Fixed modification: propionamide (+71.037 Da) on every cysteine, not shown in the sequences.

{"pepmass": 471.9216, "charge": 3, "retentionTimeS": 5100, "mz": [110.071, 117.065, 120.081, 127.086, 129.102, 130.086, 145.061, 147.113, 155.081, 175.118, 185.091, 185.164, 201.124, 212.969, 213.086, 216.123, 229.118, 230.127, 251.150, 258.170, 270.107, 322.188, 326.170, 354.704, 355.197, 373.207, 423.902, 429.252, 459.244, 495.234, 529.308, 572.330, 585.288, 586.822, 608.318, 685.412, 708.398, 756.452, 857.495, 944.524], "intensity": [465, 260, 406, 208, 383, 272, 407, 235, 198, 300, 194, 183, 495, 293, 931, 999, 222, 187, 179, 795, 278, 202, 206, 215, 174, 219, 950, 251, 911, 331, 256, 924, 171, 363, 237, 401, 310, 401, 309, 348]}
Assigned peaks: imm. H 110.071, a2 117.065, imm. F 120.081, int. GP-CO 127.086, b2 145.061, int. GP 155.081, y1 175.118, int. PD-CO 185.091, int. LS 201.124, int. PD 213.086, int. DL 229.118, y3²⁺ 230.127, int. LH 251.150, int. GPD 270.107, y2 322.188, int. PDL 326.170, int. LSTA 373.207, y11³⁺ 423.902, y7²⁺ 429.252, y3 459.244, y9²⁺ 529.308, y4 572.330, int. PDLSTA 585.288, y10²⁺ 586.822, y5 685.412, y6 756.452, y7 857.495, y8 944.524
Best candidate: SGPDLSTAILHFR 0.99
Formula: C63H100N18O19 | Cleavages seen: 11 of 12 | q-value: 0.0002 | Protein match: Microsomal glutathione S-transferase 1 (MGST1, Q64L89) | Protein's organism: Bos taurus | Peptide ends: one end was not made by the enzyme

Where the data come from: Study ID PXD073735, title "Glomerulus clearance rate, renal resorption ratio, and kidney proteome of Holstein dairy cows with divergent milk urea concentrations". The sample comes from Bos taurus. Conditions of this sample: strain: German Holstein; material: kidney cortex and medulla; medium: total mixed ration, 15% crude protein. The proteins had been digested by trypsin. Measured on Q Exactive HF.